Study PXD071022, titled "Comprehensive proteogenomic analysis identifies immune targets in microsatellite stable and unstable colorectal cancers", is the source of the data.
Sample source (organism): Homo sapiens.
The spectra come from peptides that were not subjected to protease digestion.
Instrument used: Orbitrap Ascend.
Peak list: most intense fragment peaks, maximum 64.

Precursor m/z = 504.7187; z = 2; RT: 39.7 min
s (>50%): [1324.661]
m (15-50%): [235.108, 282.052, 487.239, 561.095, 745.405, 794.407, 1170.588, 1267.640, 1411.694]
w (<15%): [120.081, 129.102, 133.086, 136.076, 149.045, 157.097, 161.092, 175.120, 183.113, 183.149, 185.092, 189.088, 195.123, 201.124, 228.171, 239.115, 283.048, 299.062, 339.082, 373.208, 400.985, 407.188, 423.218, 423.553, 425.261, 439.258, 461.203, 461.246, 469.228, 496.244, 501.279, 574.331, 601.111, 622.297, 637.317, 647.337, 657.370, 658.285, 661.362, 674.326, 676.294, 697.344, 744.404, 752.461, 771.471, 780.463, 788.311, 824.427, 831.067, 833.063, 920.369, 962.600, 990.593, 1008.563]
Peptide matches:
1) SPFENTENA, 90%
Molecular formula: C42H61N11O18; Error: +3.2 ppm; Measured neutral mass: 1007.423 Da; Order taken from the database: S1-P2, F3-E4, N5-T6, E7-A9
Assigned peaks:
  120.08 Imm-F
  157.10 a2
  185.09 b2
  461.20 b4
  658.29 b6-H2O
  676.29 b6
  788.31 b7-NH3